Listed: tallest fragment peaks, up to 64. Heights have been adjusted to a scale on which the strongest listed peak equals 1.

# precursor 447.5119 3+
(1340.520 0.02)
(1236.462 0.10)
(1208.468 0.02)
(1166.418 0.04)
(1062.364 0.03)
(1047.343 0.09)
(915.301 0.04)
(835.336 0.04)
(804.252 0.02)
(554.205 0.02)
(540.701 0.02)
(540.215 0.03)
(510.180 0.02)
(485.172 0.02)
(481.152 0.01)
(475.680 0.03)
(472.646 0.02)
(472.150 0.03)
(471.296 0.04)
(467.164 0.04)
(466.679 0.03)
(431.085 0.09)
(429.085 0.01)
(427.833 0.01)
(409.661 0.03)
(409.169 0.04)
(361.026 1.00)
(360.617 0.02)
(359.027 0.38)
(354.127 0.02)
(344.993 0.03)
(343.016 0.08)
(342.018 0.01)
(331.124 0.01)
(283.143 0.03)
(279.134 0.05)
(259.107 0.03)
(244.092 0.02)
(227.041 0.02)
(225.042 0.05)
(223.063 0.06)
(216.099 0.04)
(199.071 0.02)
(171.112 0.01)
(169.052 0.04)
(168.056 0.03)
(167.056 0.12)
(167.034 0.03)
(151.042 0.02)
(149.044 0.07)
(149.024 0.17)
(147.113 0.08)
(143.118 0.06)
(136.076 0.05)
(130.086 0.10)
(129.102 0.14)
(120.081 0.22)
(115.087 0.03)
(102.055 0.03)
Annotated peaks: 102.055 E immonium | 120.081 F immonium | 129.102 y1-18 | 130.086 y1-17 | 147.113 y1 | 216.099 a2 | 244.092 b2 | 466.679 y9-18(2+) | 475.680 y9(2+) | 540.215 y10-18(2+) | 540.701 y10-17(2+) | 915.301 b9-18 | 1047.343 b10 | 1208.468 y11-18 | 1340.520 prec
Top candidate: NEFDGFGAGNFK and a calcium ion in place of two protons (+37.947 Da), position not fixed by the fragments
Reliability: 0.35
Precursor neutral mass: 1339.514 Da

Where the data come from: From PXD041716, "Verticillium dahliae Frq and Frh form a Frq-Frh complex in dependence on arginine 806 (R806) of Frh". organism=Verticillium dahliae JR2. Experimental condition: strain: JR2; material: mycelium; medium: simulated xylem medium; time: 2 days; extract: GFP pull-down eluate. Digestion enzyme: trypsin. Spectra were acquired on Q Exactive HF. Charge deconvolution was applied to those fragments whose charge was readable.